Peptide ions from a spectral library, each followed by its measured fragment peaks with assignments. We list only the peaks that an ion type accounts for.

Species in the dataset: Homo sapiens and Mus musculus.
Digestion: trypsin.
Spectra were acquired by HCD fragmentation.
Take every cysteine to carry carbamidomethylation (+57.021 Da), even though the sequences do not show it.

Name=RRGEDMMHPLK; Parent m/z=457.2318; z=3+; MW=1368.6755
110.071  487 = immonium H,
112.087  32 = immonium R-NH3,
129.102  225 = y1-H2O,
130.086  191 = y1-NH3,
147.113  272 = y1,
183.149  191 = int. PL-CO,
211.144  61 = int. PL,
235.118  29 = int. HP,
260.197  89 = y2,
307.654  228 = b5^2,
357.249  169 = y3,
373.171  122 = b6^2,
438.694  296 = b7^2,
498.712  52 = b8-NH3^2,
507.223  999 = b8^2,
520.242  53 = y9-H2O^2,
555.755  108 = b9^2,
612.291  53 = b10^2,
614.298  51 = b5,
859.359  63 = b7-NH3,
876.383  149 = b7
Reliability: almost certain, 99%

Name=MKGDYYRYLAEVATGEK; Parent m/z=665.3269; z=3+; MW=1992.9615
129.102  776 = y1-H2O,
130.086  48 = y1-NH3,
136.076  43 = immonium Y,
147.113  96 = y1,
243.115  22 = b2-NH3,
258.145  18 = y2-H2O,
260.143  49 = b2,
276.155  18 = y2,
333.177  53 = y3,
432.190  14 = b4,
434.225  56 = y4,
505.261  49 = y5,
595.787  13 = b9^2,
604.330  33 = y6,
621.647  163 = y16^3,
659.326  11 = prec-H2O^3,
695.826  29 = b11^2,
700.364  28 = y12^2,
715.360  15 = y7-H2O,
733.372  30 = y7,
745.360  20 = b12^2,
780.878  11 = b13^2,
781.896  152 = y13^2,
804.410  54 = y8,
839.410  61 = y14^2,
858.915  61 = y15-H2O^2,
867.920  999 = y15^2,
917.492  14 = y9,
922.962  19 = y16-H2O^2,
931.967  239 = y16^2,
1080.559  19 = y10
Reliability: almost certain, 99%

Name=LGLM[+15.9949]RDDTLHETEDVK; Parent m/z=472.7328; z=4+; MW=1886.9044
110.071  531 = immonium H,
129.102  567 = y1-H2O,
130.086  291 = y1-NH3,
143.118  136 = a2,
147.113  672 = y1,
171.112  149 = b2,
228.170  72 = y2-H2O,
246.181  999 = y2,
429.204  156 = y7^2,
591.297  124 = y5,
592.281  413 = y15^3,
702.336  47 = y6-H2O,
720.343  198 = y6,
857.398  138 = y7,
918.430  294 = b8
Reliability: almost certain, 99%

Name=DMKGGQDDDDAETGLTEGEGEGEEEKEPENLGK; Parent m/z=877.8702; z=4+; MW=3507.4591
129.102  339 = y1-H2O,
159.077  54 = int. TG,
187.071  67 = int. DA,
201.087  56 = int. AE,
203.102  53 = int. ET-CO,
204.134  140 = y2,
219.079  92 = a2,
231.098  78 = int. ET,
272.161  49 = int. TGL,
317.217  62 = y3,
431.263  55 = y4,
539.194  107 = b10^2,
574.714  57 = b11^2,
617.269  46 = b6,
639.231  64 = b12^2,
657.357  339 = y6,
679.825  81 = y12^2,
680.757  73 = b13-H2O^2,
689.758  73 = b13^2,
709.262  117 = b14-H2O^2,
718.262  70 = b14^2,
732.302  63 = b7,
772.859  238 = y14^2,
786.403  96 = y7,
825.333  47 = b16^2,
837.376  115 = y15^2,
847.316  60 = b8,
857.381  49 = y16-NH3^2,
865.890  754 = y16^2,
873.621  55 = prec-NH3^4,
914.493  85 = y8,
921.406  163 = y17-H2O^2,
930.410  536 = y17^2,
962.359  66 = b9,
971.928  84 = y18-H2O^2,
972.416  71 = y18-NH3^2,
980.934  999 = y18^2,
1028.974  46 = y19-NH3^2,
1037.479  175 = y19^2,
1056.995  88 = y20-H2O^2,
1057.472  85 = y20-NH3^2,
1065.990  511 = y20^2,
1077.379  213 = b10,
1107.506  99 = y21-H2O^2,
1116.516  306 = y21^2,
1148.413  201 = b11,
1172.044  69 = y22-H2O^2,
1181.039  90 = y22^2,
1259.447  48 = b12-H2O,
1277.464  176 = b12,
1358.633  129 = y12,
1378.511  55 = b13,
1417.539  59 = b14-H2O,
1435.521  108 = b14,
1544.714  65 = y14,
1548.635  46 = b15
Reliability: almost certain, 99%

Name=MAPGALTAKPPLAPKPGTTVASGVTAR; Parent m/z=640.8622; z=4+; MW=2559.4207
127.086  56 = int. PG-CO,
155.081  203 = int. PG,
175.090  466 = a2,
175.118  68 = y1,
200.139  76 = int. AK,
203.085  228 = b2,
211.144  79 = int. PL,
226.119  343 = int. APG,
226.155  226 = int. KP,
339.204  145 = int. PGAL,
347.202  87 = y3,
379.235  74 = int. PPLA,
422.241  66 = y9-H2O^2,
440.251  77 = int. PGALT,
503.294  230 = y5,
511.287  114 = int. PGALTA,
533.644  56 = b17^3,
558.804  175 = y12^2,
573.997  406 = y18^3,
590.332  623 = y6,
604.385  67 = int. PPLAPK,
661.362  482 = y7,
671.378  172 = y14^2,
706.896  90 = y15^2,
711.748  73 = y22^3,
735.429  56 = y23^3,
754.442  215 = y24^3,
760.433  110 = y8,
786.790  347 = y25^3,
799.969  51 = b17^2,
811.963  286 = y17^2,
824.423  45 = b9-NH3,
860.492  999 = y18^2,
924.543  75 = y19^2,
960.055  58 = y20^2,
960.559  101 = y20^2 isotope,
1010.575  103 = y21^2,
1019.560  74 = y11,
1116.600  403 = y12,
1341.742  90 = y14
Reliability: almost certain, 99%